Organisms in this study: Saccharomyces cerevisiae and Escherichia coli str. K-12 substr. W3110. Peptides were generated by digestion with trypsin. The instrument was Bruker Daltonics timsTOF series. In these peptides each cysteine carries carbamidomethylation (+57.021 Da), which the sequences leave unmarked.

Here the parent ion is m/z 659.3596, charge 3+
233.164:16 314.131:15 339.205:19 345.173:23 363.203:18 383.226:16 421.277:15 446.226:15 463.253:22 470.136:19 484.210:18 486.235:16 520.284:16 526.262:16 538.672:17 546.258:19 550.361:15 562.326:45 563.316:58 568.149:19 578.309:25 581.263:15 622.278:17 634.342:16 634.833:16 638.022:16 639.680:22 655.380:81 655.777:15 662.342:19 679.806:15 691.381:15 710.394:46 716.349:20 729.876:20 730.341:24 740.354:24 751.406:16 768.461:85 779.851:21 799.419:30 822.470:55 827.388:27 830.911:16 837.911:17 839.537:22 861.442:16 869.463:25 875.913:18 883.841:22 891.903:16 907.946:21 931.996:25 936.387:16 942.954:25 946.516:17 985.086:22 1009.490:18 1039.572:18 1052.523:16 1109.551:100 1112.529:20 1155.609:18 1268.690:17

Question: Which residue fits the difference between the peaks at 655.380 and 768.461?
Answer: It works out to 113.081, which fits leucine or isoleucine (L/I) (residue mass 113.084).

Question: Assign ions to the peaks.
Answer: y4 (463.253), y5 +V (562.326), y7 +LF (822.470), y9 +DD (1052.523), y10 +G (1109.551), y17++ (931.996), b6 (655.380), b7 +L (768.461), b10 +VGD (1039.572), b10++ (520.284), b12++ +DL (634.342), y3-NH3 (345.173), y4-NH3 (446.226), y6-H2O (691.381), b15-NH3++ (799.419)

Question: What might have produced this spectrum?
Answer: LGDKIQLVGDDLFVTNTK - 99%